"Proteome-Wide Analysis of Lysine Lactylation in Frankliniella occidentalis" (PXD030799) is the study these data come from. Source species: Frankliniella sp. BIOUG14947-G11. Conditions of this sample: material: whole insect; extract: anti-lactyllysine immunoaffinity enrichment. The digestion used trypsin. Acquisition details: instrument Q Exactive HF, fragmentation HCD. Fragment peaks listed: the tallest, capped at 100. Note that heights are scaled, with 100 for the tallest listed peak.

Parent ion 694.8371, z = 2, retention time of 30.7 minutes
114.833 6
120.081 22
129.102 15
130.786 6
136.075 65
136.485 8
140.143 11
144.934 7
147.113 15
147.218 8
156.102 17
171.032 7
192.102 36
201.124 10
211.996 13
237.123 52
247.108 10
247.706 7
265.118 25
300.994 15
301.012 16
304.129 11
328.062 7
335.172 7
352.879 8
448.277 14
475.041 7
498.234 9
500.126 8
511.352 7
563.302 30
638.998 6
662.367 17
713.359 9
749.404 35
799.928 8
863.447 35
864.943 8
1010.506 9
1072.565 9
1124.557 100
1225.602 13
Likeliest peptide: YTGGFNSVDK[Lactyl]TK 90%
Matched intensity: 64% | Bond coverage: 9 of 11 | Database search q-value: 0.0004 | Precursor neutral mass: 1387.660 Da | Order taken from the database: K10-T11
Ions assigned: 120.081 immonium F | 129.102 y1-18 | 136.075 immonium Y | 147.113 y1 | 237.123 a2 | 247.108 b2-18 | 265.118 b2 | 304.129 b3-18 | 448.277 y3 | 563.302 y4 | 662.367 y5 | 749.404 y6 | 863.447 y7 | 1010.506 y8 | 1124.557 y10 | 1225.602 y11